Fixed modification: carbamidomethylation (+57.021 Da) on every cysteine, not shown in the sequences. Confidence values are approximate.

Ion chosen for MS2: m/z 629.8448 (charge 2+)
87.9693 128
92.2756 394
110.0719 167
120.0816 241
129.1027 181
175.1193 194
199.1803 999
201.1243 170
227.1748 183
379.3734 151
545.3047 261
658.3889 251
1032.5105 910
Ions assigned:
- y1 +R, 175.1193
- y5, 545.3047
- y6 +L, 658.3889
- y10, 1032.5105
- b2 +II, 227.1748
- a2, 199.1803
Top hit: IIDGAMLGAIER
Posterior probability: 90%
Modified residues: none
Chemical formula: C54H95N15O17S
Calculated mass: 1257.6751 Da
Error: -0.0 ppm
Matched intensity: 66%
Bonds covered: 4 of 11
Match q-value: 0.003
Protein match: Coatomer subunit gamma (COP4, B8CB37)
Position in protein: 160-171
Observed mass: 1257.675 Da

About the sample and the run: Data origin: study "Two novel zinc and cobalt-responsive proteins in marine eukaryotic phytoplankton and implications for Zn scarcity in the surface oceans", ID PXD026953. The sample: organism: Thalassiosira pseudonana; strain: CCMP1335; material: whole cells; treatment: zinc added (no cobalt); time: log phase; medium: EDTA-buffered trace metal seawater medium. Protease for the digest: trypsin. Measurements were performed with Q Exactive as the instrument.